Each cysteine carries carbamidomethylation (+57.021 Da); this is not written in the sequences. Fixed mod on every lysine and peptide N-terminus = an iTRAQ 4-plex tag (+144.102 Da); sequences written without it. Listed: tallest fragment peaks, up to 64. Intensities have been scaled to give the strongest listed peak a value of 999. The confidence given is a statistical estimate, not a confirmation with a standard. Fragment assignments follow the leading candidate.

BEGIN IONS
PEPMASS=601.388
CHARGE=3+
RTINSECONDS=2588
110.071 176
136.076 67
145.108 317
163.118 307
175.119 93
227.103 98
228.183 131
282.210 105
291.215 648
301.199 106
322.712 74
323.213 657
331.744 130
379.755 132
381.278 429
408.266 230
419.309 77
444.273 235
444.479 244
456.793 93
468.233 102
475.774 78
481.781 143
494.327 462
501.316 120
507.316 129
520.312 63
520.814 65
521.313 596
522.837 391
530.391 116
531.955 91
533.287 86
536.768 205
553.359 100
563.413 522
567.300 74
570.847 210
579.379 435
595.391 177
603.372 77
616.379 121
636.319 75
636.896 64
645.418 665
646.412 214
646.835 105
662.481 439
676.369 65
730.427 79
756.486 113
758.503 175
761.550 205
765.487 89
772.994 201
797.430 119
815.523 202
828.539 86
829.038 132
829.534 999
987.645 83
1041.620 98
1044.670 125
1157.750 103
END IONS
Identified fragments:
291.22  y1
563.41  y2
282.21  y2++
662.48  y3
331.74  y3++
761.55  y4
381.28  y4++
987.65  y6
494.33  y6++
1044.67  y7
522.84  y7++
1157.75  y8
579.38  y8++
636.90  y9++
772.99  y10++
530.39  b2
645.42  b3
323.21  b3++
758.50  b4
379.76  b4++
815.52  b5
408.27  b5++
456.79  b6++
1041.62  b7
521.31  b7++
570.85  b8++
756.49  b10++
595.39  precursor-H2O+++
227.10  int(PE)
501.32  int(KDI)
145.11  intact tag
First choice: LKDIGPEVVKK
Confidence: good
Other possibilities: none found
Molecular formula: C72[13C]12H148N18[15N]4O20
Monoisotopic mass: 1801.1524 Da
Explained intensity: 63%
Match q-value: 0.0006
Taxon: Homo sapiens
Order not shown by the fragments: none

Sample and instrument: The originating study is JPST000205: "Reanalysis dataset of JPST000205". The sample comes from Homo sapiens. Recorded for this sample: strain: HCT116; material: cells; health: colorectal cancer; itraq mix: metastatic clone (116, 117) vs non-metastatic parent clone (114, 115). Proteolytic enzyme: trypsin. MS instrument: LTQ Orbitrap Velos.